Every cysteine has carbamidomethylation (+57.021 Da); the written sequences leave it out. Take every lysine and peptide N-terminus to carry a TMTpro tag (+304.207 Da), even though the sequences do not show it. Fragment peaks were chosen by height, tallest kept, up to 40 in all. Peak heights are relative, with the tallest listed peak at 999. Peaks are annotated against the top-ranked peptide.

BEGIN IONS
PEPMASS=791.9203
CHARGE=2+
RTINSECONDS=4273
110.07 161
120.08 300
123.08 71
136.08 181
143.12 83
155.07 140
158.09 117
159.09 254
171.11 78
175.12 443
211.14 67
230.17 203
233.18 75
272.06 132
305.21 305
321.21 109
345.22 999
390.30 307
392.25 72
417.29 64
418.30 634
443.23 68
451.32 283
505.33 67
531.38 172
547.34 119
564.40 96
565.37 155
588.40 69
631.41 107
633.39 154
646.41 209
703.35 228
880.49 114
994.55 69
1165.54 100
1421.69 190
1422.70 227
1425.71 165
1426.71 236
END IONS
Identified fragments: 175.12 (y1), 345.22 (y3), 703.35 (y6), 1165.54 (y9), 418.30 (b1), 565.37 (b2), 880.49 (b4), 158.09 (y1-NH3), 443.23 (y4-NH3), 390.30 (a1), 143.12 (int GI-CO), 171.11 (int GI), 120.08 (imm. F), 159.09 (imm. W), 305.21 (cleaved tag)
Rank 1: LFWEWGDGIR
ID confidence: near certain
Other contenders: none in contention
Elemental formula: C70[13C]7H108N16[15N]2O18
Theoretical neutral mass: 1581.8265 Da
Matched intensity: 55%
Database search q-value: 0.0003
Species: Homo sapiens
Measured neutral mass: 1581.826 Da
Stretches of unproven order: W3-E4, W5-D7, G8-I9

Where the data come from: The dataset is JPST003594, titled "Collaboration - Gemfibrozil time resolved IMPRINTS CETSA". The specimen is from Homo sapiens. Experimental condition: strain: PC3; fraction: 18. The proteins underwent trypsin digestion. Peptides were fragmented with HCD and the spectra were recorded on Q Exactive.